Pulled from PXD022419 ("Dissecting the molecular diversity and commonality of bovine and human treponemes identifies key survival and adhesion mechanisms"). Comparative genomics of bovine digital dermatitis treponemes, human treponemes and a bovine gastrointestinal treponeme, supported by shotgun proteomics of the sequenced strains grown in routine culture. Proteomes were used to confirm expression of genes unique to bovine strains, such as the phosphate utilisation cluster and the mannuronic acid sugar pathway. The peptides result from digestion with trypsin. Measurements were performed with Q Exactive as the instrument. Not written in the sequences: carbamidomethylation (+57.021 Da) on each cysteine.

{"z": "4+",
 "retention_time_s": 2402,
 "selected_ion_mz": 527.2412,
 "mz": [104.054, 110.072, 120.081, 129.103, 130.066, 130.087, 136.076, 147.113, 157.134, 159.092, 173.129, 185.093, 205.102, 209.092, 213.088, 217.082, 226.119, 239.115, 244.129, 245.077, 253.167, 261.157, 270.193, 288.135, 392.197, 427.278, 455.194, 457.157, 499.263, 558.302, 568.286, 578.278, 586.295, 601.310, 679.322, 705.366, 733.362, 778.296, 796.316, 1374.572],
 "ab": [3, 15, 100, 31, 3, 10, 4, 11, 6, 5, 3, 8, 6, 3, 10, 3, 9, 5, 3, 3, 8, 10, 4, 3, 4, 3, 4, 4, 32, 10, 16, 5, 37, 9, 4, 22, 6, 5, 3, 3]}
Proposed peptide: IRNDSFPDEDTHTWMNK (very strong)
Modified residues: none | Formula: C90H132N26O31S | Monoisotopic mass: 2104.9273 Da | Error: +4.0 ppm | Share of listed intensity explained: 86% | Neutral mass: 2104.936 Da
Ion assignments: 120.081 is immonium F, 586.295 is b5, 499.263 is b4, 129.103 is y1-18, 705.366 is a6, 568.286 is b5-18, 110.072 is immonium H, 147.113 is y1, 130.087 is y1-17, 213.088 is int PD, 558.302 is a5, 261.157 is y2, 253.167 is b2-17, 185.093 is int PD-28, 733.362 is b6, 239.115 is int TH, 578.278 is y4, 159.092 is immonium W, 392.197 is y3, 679.322 is y5, 457.157 is int PDED, 270.193 is b2, 104.054 is immonium M, 244.129 is y2-17, 245.077 is int DE, 288.135 is int TW, 217.082 is int DT